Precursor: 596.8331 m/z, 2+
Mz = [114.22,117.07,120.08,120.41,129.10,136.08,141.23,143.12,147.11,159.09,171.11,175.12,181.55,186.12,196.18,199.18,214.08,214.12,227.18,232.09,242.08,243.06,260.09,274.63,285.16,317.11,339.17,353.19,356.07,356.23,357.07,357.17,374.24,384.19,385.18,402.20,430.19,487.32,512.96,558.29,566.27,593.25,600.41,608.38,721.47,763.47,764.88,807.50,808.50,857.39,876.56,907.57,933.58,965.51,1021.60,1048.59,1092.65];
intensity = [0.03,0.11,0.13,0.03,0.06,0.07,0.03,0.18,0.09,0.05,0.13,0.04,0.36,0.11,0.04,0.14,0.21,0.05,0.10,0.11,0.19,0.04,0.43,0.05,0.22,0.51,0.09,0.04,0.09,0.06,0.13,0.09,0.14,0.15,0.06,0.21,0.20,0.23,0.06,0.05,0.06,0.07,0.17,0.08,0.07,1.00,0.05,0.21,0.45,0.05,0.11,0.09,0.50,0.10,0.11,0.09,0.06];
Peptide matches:
1. (+57.02)-SDGIYIINLK 0.80
2. SD(+57.02)GIYIINLK 0.05
Observed mass: 1191.652 Da
Peak assignments, assuming the first: 147.11 is y1; 374.24 is y3; 487.32 is y4; 600.41 is y5; 763.47 is y6; 876.56 is y7; 933.58 is y8; 1048.59 is y9; 260.09 is b2; 317.11 is b3; 430.19 is b4; 593.25 is b5; 129.10 is y1-H2O; 356.23 is y3-H2O; 242.08 is b2-H2O; 117.07 is a1; 232.09 is a2; 402.20 is a4; 143.12 is int. GI-CO; 171.11 is int. GI; 199.18 is int. II-CO; 227.18 is int. II; 136.08 is imm Y

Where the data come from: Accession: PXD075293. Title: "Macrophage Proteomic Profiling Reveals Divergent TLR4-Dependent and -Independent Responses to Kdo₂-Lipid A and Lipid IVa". Taxonomy: Mus musculus. Immortalized mouse bone-marrow-derived macrophages were stimulated with hexa-acylated Kdo2-lipid A or tetra-acylated lipid IVa extracellularly, by transfection, or by Pam3CSK4 priming followed by transfection (non-canonical inflammasome stimulation), and profiled by label-free proteomics. These runs are a pilot comparing acyloxyacyl hydrolase (AOAH) knockout and wild-type macrophages under double stimulation with Kdo2-lipid A. Sample conditions: strain: immortalized bone-marrow-derived macrophages (iBMDM); material: cells; genotype: wild type; treatment: Pam3CSK4 priming then transfected Kdo2-lipid A (double stimulation); time: 6 h priming then 24 h transfection. Digestion of the proteins employed trypsin. Fragmentation by HCD; spectra measured on LTQ Orbitrap Elite.